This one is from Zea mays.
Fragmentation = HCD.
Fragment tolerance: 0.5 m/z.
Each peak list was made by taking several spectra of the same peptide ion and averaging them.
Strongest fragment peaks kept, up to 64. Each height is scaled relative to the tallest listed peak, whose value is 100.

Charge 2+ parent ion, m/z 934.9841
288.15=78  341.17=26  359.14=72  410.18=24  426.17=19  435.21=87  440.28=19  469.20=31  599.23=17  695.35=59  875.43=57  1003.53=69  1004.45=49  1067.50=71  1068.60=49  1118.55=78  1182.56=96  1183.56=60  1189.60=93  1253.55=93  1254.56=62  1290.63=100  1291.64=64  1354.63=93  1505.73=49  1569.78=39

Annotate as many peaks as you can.
m/z 1182.56: y9
m/z 1253.55: y10
m/z 1354.63: y11
m/z 435.21: y3
m/z 288.15: y2
m/z 359.14: a4
m/z 1067.50: y8
m/z 1254.56: y10 M+1
m/z 1183.56: y9 M+1
m/z 695.35: y5
m/z 1068.60: y8 M+1
m/z 1569.78: y13
m/z 599.23: b6-NH3

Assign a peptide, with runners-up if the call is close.
SIVSQTADQLMM[+15.9949]LFLR - 0.85 / SIVSQTADQLM[+15.9949]MLFLR - 0.15
Localization is not certain.